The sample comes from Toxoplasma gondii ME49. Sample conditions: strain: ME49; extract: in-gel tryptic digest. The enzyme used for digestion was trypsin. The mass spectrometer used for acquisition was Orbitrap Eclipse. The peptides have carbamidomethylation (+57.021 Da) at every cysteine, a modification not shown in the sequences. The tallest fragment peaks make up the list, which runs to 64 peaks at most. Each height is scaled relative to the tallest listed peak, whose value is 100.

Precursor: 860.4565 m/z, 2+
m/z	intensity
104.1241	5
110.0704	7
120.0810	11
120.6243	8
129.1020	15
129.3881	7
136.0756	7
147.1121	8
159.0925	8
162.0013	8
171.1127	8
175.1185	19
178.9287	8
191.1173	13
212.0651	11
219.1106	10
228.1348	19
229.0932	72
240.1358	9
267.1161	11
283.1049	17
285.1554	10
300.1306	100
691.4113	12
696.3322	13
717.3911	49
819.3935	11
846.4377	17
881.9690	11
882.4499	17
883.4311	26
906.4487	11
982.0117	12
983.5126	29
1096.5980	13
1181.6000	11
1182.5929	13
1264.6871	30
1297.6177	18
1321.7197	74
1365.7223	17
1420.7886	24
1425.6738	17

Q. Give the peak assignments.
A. F immonium at 120.08; y(1)-H2O at 129.10; Y immonium at 136.08; y(1) at 147.11; int(AV) at 171.11; b(2)-NH3 at 212.07; int(AVG) at 228.13; b(2) at 229.09; b(3)-NH3 at 283.10; int(NAV) at 285.16; b(3) at 300.13; y(6) at 691.41; b(9)-H2O at 882.45; b(9)-NH3 at 883.43; y(8) at 983.51; y(9) at 1096.60; y(11) at 1264.69; y(12) at 1321.72; y(13) at 1420.79

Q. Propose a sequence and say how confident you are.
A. {"NNAVGPALYEFNAVLK": 0.99}